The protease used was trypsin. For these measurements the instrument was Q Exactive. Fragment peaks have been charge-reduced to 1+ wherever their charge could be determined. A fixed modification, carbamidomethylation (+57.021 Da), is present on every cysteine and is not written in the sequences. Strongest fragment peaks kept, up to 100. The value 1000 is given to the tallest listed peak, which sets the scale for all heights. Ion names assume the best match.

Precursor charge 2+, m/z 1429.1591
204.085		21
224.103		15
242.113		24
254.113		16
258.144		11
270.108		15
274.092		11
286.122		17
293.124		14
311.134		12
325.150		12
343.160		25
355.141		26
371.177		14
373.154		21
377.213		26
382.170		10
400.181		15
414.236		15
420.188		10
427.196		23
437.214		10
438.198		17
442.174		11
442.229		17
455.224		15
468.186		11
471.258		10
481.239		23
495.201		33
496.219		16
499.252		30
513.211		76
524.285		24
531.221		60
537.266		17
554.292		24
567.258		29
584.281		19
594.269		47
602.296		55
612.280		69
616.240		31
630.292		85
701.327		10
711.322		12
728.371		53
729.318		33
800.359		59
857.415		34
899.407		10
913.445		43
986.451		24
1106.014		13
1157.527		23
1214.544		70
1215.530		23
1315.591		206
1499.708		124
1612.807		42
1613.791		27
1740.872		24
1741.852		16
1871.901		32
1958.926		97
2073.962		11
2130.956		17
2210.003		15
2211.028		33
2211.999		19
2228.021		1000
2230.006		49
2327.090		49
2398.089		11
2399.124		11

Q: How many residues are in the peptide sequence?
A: Peptide length = 28 residues.

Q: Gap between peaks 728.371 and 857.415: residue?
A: Observed difference: 129.044. Matching residue: glutamate (E). Residue mass: 129.043.

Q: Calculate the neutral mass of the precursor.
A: 2856.304 Da, calculated as (m/z − 1.00728) × 2.

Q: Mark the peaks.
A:
- y3, 377.213
- y4, 524.285
- y6, 728.371
- y7, 857.415
- y8, 986.451
- y10, 1157.527
- y11, 1214.544
- y12, 1315.591
- y14, 1499.708
- y15, 1612.807
- y16, 1740.872
- y17, 1871.901
- y18, 1958.926
- y19, 2073.962
- y20, 2130.956
- y21, 2228.021
- y22, 2327.090
- b3, 286.122
- b4, 373.154
- b6, 531.221
- b7, 630.292
- b10, 899.407
- y21-H2O, 2210.003
- y21-NH3, 2211.028
- y21-NH3++, 1106.014
- b4-H2O, 355.141
- b5-H2O, 442.174
- b6-H2O, 513.211
- b7-H2O, 612.280
- a7, 602.296
- GPS-H2O internal, 224.103
- GPS internal, 242.113
- SAV internal, 258.144
- PGD internal, 270.108
- PSSA internal, 343.160
- PSSAV internal, 442.229
- PGDSMQ internal, 616.240

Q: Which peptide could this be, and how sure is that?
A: MGPSSAVPGDSMQLAITGGNEEGFFTTR (confidence 0.99)